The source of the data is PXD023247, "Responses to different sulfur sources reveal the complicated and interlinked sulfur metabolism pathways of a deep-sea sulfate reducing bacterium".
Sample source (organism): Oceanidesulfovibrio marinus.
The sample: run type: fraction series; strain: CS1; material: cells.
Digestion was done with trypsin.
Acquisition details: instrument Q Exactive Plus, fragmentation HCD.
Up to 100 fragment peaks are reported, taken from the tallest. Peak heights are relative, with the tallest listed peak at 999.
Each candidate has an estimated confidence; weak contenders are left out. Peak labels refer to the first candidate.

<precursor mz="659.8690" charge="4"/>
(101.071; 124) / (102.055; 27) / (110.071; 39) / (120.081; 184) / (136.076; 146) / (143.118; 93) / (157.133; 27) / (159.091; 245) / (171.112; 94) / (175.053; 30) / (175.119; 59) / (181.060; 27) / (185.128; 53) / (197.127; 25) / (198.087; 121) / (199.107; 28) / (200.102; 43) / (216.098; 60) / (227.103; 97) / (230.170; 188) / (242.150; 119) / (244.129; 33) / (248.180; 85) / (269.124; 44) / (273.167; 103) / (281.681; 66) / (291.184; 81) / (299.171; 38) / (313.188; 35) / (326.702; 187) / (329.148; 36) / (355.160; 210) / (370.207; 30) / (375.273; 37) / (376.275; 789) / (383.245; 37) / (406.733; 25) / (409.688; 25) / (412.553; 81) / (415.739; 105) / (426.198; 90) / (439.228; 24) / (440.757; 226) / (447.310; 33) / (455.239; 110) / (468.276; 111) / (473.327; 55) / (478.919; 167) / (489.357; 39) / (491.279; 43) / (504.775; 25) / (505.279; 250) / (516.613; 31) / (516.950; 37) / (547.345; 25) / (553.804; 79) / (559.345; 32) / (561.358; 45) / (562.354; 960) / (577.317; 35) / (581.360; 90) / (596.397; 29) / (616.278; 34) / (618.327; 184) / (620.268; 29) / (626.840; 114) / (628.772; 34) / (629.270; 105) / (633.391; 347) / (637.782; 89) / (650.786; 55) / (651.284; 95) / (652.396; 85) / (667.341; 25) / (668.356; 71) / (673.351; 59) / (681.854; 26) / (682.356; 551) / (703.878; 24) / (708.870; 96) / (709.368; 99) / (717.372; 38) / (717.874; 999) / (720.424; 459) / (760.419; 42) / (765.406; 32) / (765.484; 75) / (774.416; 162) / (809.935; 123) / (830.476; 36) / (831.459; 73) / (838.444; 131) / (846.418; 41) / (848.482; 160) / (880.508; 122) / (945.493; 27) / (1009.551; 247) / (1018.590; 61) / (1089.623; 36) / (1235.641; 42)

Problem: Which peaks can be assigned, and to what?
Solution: 376.275: y1, 562.354: y2, 281.681: y2 2+, 633.391: y3, 720.424: y4, 848.482: y5, 1018.590: y7, 1089.623: y8, 577.317: y19 4+, 468.276: b2, 581.360: b3, 291.184: b3 2+, 652.396: b4, 326.702: b4 2+, 765.484: b5, 383.245: b5 2+, 880.508: b6, 440.757: b6 2+, 1009.551: b7, 505.279: b7 2+, 553.804: b8 2+, 1235.641: b9, 618.327: b9 2+, 682.356: b10 2+, 717.874: b11 2+, 774.416: b12 2+, 809.935: b13 2+, 838.444: b14 2+, 273.167: y2-NH3 2+, 830.476: y5-H2O, 831.459: y5-NH3, 415.739: y5-H2O 2+, 673.351: b10-H2O 2+, 708.870: b11-H2O 2+, 765.406: b12-H2O 2+, 143.118: internal-GL-CO, 157.133: internal-IA-CO, 171.112: internal-GL, 185.128: internal-IA, 198.087: internal-QS-H2O, 199.107: internal-EP-CO, 200.102: internal-QA, 216.098: internal-QS, 227.103: internal-EP, 242.150: internal-LQ, 299.171: internal-GLQ, 313.188: internal-QAL, 329.148: internal-EQA, 355.160: internal-PEQ, 370.207: internal-AGLQ, 426.198: internal-PEQA, 101.071: imm. Q, 102.055: imm. E, 110.071: imm. H, 159.091: imm. W, 230.170: whole tag, 709.368: b11-H2O 2+ M+1

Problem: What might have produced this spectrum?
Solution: (+229.16)-THIALDEPEQALAGLQSAWK(+229.16) (99%)